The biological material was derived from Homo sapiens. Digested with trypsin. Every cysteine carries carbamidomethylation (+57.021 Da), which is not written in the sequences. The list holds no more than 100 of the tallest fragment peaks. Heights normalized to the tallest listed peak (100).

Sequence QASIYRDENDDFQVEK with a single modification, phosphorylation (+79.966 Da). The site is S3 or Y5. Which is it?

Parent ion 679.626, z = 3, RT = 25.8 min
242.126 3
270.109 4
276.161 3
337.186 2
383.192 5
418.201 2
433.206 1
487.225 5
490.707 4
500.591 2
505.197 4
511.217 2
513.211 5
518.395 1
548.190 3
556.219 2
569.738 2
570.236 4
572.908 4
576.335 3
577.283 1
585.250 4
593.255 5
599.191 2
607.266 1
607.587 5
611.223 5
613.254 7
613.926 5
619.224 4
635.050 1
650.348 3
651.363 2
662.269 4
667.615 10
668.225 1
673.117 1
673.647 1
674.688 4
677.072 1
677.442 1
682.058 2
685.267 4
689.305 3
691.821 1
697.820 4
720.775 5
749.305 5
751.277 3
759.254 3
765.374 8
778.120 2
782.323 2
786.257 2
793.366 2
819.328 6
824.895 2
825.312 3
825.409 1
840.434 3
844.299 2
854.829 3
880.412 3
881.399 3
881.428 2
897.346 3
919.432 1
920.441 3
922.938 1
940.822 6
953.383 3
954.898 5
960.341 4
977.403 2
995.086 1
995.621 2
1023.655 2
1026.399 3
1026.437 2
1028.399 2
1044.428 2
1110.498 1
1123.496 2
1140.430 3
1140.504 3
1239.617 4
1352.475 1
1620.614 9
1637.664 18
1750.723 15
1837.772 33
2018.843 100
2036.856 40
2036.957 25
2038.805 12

The modification must be on Y5, not on S3, to fit y12++ at 819.328, y12 at 1637.664 and y13 at 1750.723. It sits on Y5: QASIY(+79.97)RDENDDFQVEK.

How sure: 99%
Assignments: 270.109 = b3-NH3, 383.192 = y6++, 513.211 = b8-H2O++, 570.236 = b9-H2O++, 650.348 = y5, 685.267 = b11-H2O++, 689.305 = y11-NH3++, 697.820 = y11++, 765.374 = y6, 782.323 = b6-NH3, 819.328 = y12++, 880.412 = y7, 897.346 = b7-NH3, 954.898 = y15++, 977.403 = y8-NH3, 1026.399 = b8-NH3, 1123.496 = y9, 1140.430 = b9-NH3, 1620.614 = y12-NH3, 1637.664 = y12, 1750.723 = y13, 1837.772 = y14, 2036.856 = prec